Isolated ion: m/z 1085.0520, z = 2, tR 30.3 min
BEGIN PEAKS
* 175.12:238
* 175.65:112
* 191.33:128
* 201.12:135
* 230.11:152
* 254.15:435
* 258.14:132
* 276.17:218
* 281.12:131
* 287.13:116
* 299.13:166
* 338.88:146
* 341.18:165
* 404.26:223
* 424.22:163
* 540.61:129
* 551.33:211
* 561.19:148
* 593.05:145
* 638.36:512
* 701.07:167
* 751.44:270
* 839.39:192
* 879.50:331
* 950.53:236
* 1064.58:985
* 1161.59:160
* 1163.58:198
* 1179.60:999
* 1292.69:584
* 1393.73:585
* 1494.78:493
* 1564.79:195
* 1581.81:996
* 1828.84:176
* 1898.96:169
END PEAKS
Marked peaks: {"y1 +R": 175.12, "y2 +T": 276.17, "y3 +K": 404.26, "y4 +F": 551.33, "y5 +S": 638.36, "y6 +L": 751.44, "y7 +Q": 879.50, "y8 +A": 950.53, "y9 +N": 1064.58, "y10 +D": 1179.60, "y11 +L": 1292.69, "y12 +T": 1393.73, "y13 +T": 1494.78, "y14 +S": 1581.81, "y10-H2O": 1161.59, "y14-NH3": 1564.79, "b3-H2O": 254.15, "b4-H2O": 341.18, "IS internal": 201.12, "TQ internal": 230.11}
Top candidate: GTISTQSTTLDNAQLSFKTR [99%]
Mass error: -8.2 ppm
Intensity explained: 77%
Bond coverage: 14 of 19

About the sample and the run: Sample species: Flavobacterium johnsoniae UW101. Recorded for this sample: strain: UW101; material: soluble fraction; extract: SDS-PAGE gel bands, trypsin digest. Digestion enzyme: trypsin. Mass spectrometer used: Orbitrap Fusion Lumos.